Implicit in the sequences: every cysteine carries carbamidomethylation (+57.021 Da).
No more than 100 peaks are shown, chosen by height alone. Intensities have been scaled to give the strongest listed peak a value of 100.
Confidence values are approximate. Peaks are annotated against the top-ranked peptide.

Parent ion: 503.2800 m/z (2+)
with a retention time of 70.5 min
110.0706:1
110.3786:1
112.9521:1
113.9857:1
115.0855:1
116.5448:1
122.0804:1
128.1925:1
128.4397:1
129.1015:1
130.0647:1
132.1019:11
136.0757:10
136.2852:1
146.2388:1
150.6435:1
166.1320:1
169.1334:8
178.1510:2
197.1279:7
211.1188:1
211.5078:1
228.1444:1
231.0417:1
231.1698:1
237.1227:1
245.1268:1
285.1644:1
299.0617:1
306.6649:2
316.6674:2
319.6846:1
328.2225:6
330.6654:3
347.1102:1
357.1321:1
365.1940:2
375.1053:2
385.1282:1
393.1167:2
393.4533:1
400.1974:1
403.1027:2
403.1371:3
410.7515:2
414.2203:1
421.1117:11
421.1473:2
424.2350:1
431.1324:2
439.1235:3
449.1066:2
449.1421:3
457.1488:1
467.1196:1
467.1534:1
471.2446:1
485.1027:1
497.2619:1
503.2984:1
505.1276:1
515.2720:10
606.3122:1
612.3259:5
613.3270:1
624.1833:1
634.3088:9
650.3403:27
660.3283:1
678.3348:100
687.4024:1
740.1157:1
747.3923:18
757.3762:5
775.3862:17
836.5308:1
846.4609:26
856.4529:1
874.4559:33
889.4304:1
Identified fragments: y1 = 132.1019, y2 = 231.1698, y3 = 328.2225, b2 = 228.1444, b3 = 414.2203, b4 = 515.2720, b5 = 678.3348, b6 = 775.3862, b7 = 874.4559, b2-NH3 = 211.1188, b4-H2O = 497.2619, b5-H2O = 660.3283, b5-H2O(2+) = 330.6654, b6-H2O = 757.3762, b7-H2O = 856.4529, a5 = 650.3403, a6 = 747.3923, a7 = 846.4609, internal PV-CO = 169.1334, internal PV = 197.1279, immonium Y = 136.0757
Rank 1: ARWTYPVL (confidence 0.99)
Mods: none
Bonds covered: 6 of 7
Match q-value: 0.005
From protein: Elongator complex protein 6 (ELP6, Q0PNE2)
Protein's organism: Homo sapiens
Precursor neutral mass: 1004.545 Da
Order not shown by the fragments: A1-R2

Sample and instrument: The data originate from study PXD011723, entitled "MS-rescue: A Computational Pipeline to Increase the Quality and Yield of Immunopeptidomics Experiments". The sample is from Homo sapiens. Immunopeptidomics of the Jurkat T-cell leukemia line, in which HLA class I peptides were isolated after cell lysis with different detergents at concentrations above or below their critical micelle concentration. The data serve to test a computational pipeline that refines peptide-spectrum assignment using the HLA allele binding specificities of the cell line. Sample conditions: strain: Jurkat; material: cells; health: T-cell acute lymphoblastic leukemia; treatment: lysis with sodium deoxycholate; dose: 0.25% (w/v); extract: HLA class I immunoprecipitation (W6/32); fraction: pooled odd fractions. Protease treatment was omitted before the peptides were measured. Data acquired on Orbitrap Fusion Lumos.